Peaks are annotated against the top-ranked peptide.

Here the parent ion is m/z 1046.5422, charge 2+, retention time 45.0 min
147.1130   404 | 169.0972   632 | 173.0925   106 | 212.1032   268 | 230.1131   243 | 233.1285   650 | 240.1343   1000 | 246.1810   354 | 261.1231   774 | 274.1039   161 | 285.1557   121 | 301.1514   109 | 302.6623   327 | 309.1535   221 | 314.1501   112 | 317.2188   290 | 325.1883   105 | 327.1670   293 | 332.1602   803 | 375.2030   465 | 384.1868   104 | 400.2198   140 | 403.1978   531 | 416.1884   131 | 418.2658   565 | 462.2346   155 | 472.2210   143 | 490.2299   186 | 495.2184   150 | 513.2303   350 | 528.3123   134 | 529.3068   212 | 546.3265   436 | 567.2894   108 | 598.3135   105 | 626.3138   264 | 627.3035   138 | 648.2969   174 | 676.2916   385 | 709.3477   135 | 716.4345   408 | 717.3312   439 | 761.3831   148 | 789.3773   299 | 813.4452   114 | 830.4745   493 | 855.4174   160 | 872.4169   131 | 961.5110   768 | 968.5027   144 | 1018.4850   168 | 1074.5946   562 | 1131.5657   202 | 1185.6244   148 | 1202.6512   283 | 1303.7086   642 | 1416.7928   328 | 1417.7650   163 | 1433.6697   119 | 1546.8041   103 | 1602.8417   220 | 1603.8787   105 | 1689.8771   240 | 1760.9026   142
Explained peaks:
147.1130,y1 +K
246.1810,y2 +V
317.2188,y3 +A
418.2658,y4 +T
546.3265,y5 +Q
716.4345,y7 +GI
830.4745,y8 +N
961.5110,y9 +M
1074.5946,y10 +L
1202.6512,y11 +Q
1303.7086,y12 +T
1416.7928,y13 +L
1602.8417,y15 +GE
1689.8771,y16 +S
1760.9026,y17 +A
261.1231,b2 +YP
332.1602,b3 +A
403.1978,b4 +A
490.2299,b5 +S
676.2916,b7 +GE
789.3773,b8 +L
1018.4850,b10 +TQ
1131.5657,b11 +L
1433.6697,b14 +MNG
528.3123,y5-H2O
813.4452,y8-NH3
1185.6244,y11-NH3
314.1501,b3-H2O
472.2210,b5-H2O
872.4169,b9-H2O
233.1285,a2
375.2030,a4
462.2346,a5
648.2969,a7
761.3831,a8
169.0972,internal-PA
173.0925,internal-TA
212.1032,internal-TQ-H2O
230.1131,internal-TQ
240.1343,internal-PAA
274.1039,internal-SGE
285.1557,internal-NGI
301.1514,internal-QTA
327.1670,internal-PAAS
384.1868,internal-PAASG
400.2198,internal-GIQT
513.2303,internal-PAASGE
Leading candidate: YPAASGELTQLMNGIQTAVK (firm)
PTMs: none
Chemical formula: C91H150N24O30S
Calculated mass: 2091.0670 Da
Error: +1.3 ppm
Matched intensity: 84%
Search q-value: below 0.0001
Observed mass: 2091.070 Da
Stretches of unproven order: Y1-P2, G6-E7

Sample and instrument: Species of origin: Echinococcus multilocularis. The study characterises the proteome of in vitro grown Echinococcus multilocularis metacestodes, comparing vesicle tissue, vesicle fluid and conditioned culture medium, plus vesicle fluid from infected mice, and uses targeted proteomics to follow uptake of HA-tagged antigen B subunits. Recorded for this sample: material: metacestode vesicle tissue; method: nanoLC C18, Q Exactive, data-dependent label-free. Protein digestion was performed with trypsin. Fragmentation = HCD.